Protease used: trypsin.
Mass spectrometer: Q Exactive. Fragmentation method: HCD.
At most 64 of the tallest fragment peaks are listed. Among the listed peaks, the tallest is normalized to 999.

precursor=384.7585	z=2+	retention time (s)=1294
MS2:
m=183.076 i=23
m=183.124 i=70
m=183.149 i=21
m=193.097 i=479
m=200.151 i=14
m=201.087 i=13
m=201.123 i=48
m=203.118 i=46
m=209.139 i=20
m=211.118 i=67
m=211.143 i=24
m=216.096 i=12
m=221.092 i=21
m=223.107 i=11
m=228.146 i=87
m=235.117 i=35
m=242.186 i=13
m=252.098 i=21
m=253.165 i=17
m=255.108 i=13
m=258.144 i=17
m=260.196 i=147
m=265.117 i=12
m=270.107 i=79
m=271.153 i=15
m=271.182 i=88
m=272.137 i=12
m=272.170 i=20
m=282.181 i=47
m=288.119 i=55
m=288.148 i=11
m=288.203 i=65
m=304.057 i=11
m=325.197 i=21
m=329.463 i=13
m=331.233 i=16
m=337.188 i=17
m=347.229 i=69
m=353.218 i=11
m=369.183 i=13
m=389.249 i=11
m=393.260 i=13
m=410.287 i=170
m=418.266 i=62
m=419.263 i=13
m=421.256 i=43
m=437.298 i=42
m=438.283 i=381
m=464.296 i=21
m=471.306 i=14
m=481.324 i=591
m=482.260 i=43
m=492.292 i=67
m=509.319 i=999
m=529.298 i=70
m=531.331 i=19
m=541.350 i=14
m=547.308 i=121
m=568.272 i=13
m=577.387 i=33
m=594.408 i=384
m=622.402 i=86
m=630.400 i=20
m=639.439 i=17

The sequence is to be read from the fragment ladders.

Given a precursor m/z of 384.7585 and a charge of 2+, the neutral mass equals 767.502 Da.

b fragments, read from the N-terminus, starting with one proton (1.007):
b2 228.146: +227.139 = a gap that fits A + R, or L/I + N, or Q + V (order open)
b3 325.197: +97.051 = P
b4 438.283: +113.086 = L/I
b5 509.319: +71.036 = A
b6 622.402: +113.083 = L/I
How far from the last b ion to MH+ minus water? 128.10 = K

What the steps support is [227.139]PLALK; they leave the rest open. I and L are not distinguished.

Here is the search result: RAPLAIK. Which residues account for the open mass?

227.139: RA, 227.138 by calculation
Total: 767.502 Da calculated, 767.502 Da from the precursor.

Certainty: 99%
Interpreted peaks: 200.151 (a2) | 211.118 (b2-NH3) | 228.146 (b2) | 242.186 (y2-H2O) | 260.196 (y2) | 282.181 (int(APL)) | 325.197 (b3) | 331.233 (y3) | 353.218 (int(APLA)) | 410.287 (a4) | 421.256 (b4-NH3) | 438.283 (b4) | 481.324 (a5) | 492.292 (b5-NH3) | 509.319 (b5) | 594.408 (a6) | 622.402 (b6)